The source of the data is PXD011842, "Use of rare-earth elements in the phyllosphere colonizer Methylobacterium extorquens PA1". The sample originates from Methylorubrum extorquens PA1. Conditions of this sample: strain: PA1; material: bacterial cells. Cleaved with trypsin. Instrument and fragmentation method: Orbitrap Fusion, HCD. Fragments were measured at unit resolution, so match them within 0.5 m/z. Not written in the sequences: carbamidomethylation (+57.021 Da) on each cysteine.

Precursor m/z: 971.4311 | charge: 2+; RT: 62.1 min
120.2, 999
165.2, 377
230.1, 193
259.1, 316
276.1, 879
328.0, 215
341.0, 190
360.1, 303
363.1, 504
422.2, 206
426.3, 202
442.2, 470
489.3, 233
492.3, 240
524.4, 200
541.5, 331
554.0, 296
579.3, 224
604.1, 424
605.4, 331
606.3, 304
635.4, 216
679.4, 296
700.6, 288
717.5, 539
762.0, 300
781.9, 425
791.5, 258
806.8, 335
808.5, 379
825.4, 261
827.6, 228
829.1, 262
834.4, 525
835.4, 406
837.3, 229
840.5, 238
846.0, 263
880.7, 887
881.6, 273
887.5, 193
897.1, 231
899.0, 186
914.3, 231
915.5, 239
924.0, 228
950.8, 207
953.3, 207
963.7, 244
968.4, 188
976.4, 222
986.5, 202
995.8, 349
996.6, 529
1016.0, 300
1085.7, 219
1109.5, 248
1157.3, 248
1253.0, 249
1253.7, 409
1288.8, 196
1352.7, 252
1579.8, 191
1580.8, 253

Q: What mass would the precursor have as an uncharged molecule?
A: 1940.848 Da, found by subtracting 1.00728 from the m/z and multiplying the difference by 2.

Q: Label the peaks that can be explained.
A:
259.1	b(2)-NH3
276.1	b(2)
360.1	y(3)
363.1	b(3)
442.2	b(4)-H2O
489.3	y(4)
604.1	y(5)
717.5	y(6)
834.4	b(8)
880.7	y(7)
881.6	y(7) 13C
995.8	y(8)
1579.8	y(14)

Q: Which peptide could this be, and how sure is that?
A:
- FQSPDDGSIDYLDEQGR 0.99

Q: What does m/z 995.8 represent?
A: The ion y(8) gives the peak at m/z 995.8; it corresponds to the last 8 residues (DYLDEQGR), charge 1+.

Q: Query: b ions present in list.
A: b2, b3 and b8.